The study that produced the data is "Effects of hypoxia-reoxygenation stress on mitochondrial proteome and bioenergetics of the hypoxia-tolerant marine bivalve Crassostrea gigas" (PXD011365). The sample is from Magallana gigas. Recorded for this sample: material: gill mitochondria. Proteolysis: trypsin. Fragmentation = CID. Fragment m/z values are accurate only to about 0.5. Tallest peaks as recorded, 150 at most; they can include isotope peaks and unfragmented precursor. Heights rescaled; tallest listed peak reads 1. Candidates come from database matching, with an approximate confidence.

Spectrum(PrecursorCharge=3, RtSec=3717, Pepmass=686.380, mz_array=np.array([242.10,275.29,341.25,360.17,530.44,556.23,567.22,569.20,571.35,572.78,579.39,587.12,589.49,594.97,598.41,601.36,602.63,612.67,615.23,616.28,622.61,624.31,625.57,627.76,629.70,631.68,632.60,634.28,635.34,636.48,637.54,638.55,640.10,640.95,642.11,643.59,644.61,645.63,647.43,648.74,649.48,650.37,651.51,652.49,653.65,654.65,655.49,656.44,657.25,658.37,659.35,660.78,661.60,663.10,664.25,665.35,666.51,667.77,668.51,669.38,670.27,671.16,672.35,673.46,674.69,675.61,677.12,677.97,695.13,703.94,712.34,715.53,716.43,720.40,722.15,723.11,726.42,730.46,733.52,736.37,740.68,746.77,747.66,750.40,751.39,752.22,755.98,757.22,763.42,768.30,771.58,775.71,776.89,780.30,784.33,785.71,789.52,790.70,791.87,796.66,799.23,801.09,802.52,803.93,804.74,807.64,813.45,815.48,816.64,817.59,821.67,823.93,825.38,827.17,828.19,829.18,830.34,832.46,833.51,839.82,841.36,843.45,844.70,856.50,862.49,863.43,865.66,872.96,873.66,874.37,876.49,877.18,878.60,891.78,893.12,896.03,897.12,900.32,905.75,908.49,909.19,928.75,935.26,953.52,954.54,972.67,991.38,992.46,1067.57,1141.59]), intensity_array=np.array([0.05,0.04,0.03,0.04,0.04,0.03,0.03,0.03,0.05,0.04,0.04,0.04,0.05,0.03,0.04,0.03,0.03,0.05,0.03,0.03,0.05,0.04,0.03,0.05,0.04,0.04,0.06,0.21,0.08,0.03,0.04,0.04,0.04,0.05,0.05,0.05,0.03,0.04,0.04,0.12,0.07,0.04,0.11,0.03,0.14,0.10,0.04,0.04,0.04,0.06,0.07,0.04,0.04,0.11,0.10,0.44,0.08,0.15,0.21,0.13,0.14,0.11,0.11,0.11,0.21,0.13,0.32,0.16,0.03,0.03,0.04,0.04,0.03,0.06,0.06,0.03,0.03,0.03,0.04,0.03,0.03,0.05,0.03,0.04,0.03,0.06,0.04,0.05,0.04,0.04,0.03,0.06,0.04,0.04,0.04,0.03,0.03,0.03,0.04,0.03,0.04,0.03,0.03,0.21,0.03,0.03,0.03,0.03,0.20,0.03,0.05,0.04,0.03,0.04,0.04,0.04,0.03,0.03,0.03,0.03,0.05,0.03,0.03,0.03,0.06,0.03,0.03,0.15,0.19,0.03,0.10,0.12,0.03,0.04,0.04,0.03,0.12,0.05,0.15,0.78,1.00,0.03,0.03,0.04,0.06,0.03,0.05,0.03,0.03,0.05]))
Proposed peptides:
1. LKAIEDLGLLEEVPM(ox)DKK (prob. 99%)
Calculated monoisotopic mass: 2056.1126 Da
Organism: Magallana gigas
Order not shown by the fragments: E5-D6, L7-L9, P14-D16
Identified fragments:
242.10,b2
275.29,y2
634.28,y5
635.34,y5 isotope
648.74,y17^3
663.10,b12^2
670.27,b6
816.64,y14^2
862.49,y7
863.43,y7 isotope
872.96,y15^2
908.49,y16^2
953.52,b9
991.38,y8
992.46,y8 isotope